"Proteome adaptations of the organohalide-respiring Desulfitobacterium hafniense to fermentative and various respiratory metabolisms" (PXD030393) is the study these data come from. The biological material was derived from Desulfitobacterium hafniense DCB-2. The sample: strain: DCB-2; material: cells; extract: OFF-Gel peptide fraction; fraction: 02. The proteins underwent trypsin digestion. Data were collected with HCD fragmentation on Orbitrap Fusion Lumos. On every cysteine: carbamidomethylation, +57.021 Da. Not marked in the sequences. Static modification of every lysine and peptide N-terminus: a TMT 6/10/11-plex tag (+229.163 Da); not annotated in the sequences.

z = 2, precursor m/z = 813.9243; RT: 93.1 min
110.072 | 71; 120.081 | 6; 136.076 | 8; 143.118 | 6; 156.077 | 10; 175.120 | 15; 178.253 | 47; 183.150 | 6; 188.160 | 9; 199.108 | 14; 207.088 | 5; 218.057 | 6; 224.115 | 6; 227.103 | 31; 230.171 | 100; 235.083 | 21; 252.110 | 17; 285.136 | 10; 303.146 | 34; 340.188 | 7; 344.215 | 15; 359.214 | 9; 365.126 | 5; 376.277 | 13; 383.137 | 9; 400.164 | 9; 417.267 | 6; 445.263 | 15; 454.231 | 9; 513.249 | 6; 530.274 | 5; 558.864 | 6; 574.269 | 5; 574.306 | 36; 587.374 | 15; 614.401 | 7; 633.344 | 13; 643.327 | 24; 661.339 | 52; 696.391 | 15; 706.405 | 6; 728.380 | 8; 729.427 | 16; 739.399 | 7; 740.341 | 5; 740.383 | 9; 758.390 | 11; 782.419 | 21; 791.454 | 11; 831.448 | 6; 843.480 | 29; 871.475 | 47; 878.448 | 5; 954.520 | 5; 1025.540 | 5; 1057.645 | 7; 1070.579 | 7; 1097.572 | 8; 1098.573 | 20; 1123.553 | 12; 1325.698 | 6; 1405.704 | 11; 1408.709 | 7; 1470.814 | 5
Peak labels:
ion	m/z
imm(H)	110.072
imm(F)	120.081
cleaved tag	230.171
y2-H2O+	285.136
y2+	303.146
int(IPE)	340.188
b1+	344.215
y3-NH3+	400.164
a2+	417.267
b2+	445.263
int(PELN)	454.231
y4-NH3+	513.249
y4+	530.274
b3+	574.306
a4+	633.344
b4-H2O+	643.327
b4+	661.339
b5-H2O+	740.383
b5+	758.390
a6+	843.480
b6+	871.475
b8+	1097.572
Assignment: NTESPIPELNHF (0.99)
Modified residues: only the fixed ones
Chemical formula: C70[13C]4H112N17[15N]O23
Precursor error: +5.4 ppm
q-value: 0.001
Source protein: Uncharacterized protein (Dhaf_3033, B8FZZ5)
Specificity: one end was not made by the enzyme